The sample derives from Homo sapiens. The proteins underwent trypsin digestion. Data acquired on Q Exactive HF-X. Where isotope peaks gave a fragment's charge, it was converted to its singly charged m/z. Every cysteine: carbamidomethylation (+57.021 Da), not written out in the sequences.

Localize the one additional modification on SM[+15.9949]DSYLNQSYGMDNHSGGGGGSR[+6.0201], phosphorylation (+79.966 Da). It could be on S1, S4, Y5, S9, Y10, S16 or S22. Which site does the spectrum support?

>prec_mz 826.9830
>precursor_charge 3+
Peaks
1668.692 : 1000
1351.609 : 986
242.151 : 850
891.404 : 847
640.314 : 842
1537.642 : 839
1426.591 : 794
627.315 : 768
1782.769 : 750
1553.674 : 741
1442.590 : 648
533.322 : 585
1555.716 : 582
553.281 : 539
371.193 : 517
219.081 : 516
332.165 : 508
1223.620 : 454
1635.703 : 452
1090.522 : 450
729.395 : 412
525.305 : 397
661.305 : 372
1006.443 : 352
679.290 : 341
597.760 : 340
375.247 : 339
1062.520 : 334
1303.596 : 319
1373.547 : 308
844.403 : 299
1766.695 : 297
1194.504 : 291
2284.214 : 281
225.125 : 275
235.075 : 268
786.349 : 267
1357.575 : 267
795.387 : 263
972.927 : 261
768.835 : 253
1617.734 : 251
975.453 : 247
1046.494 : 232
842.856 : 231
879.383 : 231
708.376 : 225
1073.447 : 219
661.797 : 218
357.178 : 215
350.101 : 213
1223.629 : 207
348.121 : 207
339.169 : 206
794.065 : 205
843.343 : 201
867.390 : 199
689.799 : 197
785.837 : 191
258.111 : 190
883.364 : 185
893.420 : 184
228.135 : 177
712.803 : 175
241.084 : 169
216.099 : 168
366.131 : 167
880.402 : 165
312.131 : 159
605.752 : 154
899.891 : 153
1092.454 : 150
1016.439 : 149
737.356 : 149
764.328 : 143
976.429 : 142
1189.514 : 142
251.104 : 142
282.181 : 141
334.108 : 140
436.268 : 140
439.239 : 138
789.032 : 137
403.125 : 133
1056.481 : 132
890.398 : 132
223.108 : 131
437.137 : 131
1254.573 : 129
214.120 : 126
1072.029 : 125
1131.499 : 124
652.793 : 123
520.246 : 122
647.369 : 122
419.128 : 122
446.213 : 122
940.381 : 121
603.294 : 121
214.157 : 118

The position is S9, as in SM[+15.9949]DSYLNQS[+79.9663]YGMDNHSGGGGGSR[+6.0201]. The evidence from y_14++ at 679.290 and y_14 at 1357.575 fits S9 and not Y10. y_18++ at 940.381 and y_17 at 1766.695 can be matched with the modification on S9, but not with it on Y5. Checked against b_4 at 437.137, y_18++ at 940.381 and y_17 at 1766.695: S9 fits, no fit for S4.

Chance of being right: 99%
Ion assignments:
ion	m/z
y_5	439.239
y_7	553.281
y_8	640.314
y_10	891.404
y_10++	446.213
y_11	1006.443
y_13	1194.504
y_13++	597.760
y_14	1357.575
y_14++	679.290
y_17	1766.695
y_18++	940.381
b_2	235.075
b_3	350.101
b_4	437.137
y_15-H3PO4	1426.591
y_17-H3PO4	1668.692
y_19-H3PO4++	972.927
y_20-H3PO4++	1016.439
b_4-H2O	419.128
int(DSY-H2O)	348.121
int(DSY)	366.131